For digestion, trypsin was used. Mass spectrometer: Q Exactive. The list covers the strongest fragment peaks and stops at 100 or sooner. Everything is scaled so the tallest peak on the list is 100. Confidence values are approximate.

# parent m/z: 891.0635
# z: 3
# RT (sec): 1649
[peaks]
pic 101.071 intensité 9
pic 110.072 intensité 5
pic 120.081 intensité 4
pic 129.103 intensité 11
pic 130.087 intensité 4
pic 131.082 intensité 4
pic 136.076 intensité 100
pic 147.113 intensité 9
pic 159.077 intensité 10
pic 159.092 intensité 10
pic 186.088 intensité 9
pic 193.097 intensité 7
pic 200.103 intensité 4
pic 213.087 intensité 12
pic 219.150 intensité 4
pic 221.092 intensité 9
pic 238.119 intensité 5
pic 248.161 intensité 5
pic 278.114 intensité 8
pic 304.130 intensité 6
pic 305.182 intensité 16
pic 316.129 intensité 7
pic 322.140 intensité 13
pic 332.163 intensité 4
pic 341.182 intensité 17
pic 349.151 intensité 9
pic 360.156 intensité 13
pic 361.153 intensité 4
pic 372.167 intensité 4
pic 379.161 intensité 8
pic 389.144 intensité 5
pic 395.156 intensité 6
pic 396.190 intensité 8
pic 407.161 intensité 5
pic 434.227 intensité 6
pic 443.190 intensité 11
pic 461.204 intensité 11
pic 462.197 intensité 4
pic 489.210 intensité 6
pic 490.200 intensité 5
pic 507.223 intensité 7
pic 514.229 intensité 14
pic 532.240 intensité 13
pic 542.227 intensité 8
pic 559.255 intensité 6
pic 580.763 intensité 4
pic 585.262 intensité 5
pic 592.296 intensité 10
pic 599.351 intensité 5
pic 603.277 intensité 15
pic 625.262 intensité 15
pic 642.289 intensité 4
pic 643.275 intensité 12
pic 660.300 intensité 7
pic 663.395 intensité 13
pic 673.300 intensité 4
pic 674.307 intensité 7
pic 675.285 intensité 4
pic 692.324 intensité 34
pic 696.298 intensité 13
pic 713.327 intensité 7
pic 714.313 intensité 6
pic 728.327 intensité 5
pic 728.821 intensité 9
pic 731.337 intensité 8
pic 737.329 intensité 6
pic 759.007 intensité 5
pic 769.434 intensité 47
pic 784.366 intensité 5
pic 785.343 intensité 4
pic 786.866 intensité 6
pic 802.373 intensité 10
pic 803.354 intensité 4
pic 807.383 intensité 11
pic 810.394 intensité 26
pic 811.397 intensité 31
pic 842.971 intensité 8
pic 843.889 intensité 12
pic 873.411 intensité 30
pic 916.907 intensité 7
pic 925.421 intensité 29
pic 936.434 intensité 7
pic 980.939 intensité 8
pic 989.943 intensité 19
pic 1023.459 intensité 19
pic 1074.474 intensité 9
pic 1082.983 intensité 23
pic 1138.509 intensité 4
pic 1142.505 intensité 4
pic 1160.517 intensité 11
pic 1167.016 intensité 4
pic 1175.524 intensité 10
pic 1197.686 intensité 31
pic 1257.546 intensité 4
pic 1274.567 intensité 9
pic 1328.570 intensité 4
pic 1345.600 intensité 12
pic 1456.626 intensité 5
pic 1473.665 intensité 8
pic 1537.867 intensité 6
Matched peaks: 101.071 [Q immonium]; 110.072 [H immonium]; 129.103 [y(1)-H2O]; 130.087 [y(1)-NH3]; 131.082 [a(2)]; 136.076 [Y immonium]; 147.113 [y(1)]; 159.077 [b(2)]; 159.092 [W immonium]; 186.088 [internal-GQ]; 193.097 [internal-GY-CO]; 200.103 [internal-QA]; 221.092 [internal-GY]; 248.161 [y(2)]; 278.114 [internal-YN]; 304.130 [b(3)-H2O]; 305.182 [y(3)]; 316.129 [internal-WE]; 322.140 [b(3)]; 349.151 [internal-YGQ]; 361.153 [b(4)-H2O]; 372.167 [internal-GQW]; 379.161 [b(4)]; 434.227 [y(4)]; 489.210 [b(5)-H2O]; 490.200 [b(5)-NH3]; 507.223 [b(5)]; 580.763 [y(11)^2]; 592.296 [y(6)]; 673.300 [y(13)^2]; 675.285 [b(6)-H2O]; 728.327 [y(14)-H2O^2]; 728.821 [y(14)-NH3^2]; 737.329 [y(14)^2]; 786.866 [y(15)^2]; 807.383 [y(8)]; 843.889 [y(16)^2]; 916.907 [y(17)-NH3^2]; 925.421 [y(17)^2]; 936.434 [y(9)]; 980.939 [y(18)-H2O^2]; 989.943 [y(18)^2]; 1023.459 [y(10)]; 1074.474 [y(19)-NH3^2]; 1082.983 [y(19)^2]; 1138.509 [y(20)-NH3^2]; 1142.505 [y(11)-H2O]; 1160.517 [y(11)]; 1167.016 [y(21)-NH3^2]; 1175.524 [y(21)^2]; 1257.546 [y(12)-NH3]; 1274.567 [y(12)]; 1328.570 [y(13)-NH3]; 1345.600 [y(13)]; 1456.626 [y(14)-NH3]; 1473.665 [y(14)]
Possible peptides:
1) TGYGQWEYNVQANHSESQGTEGTK: almost certain
Calculated monoisotopic mass: 2670.1583 Da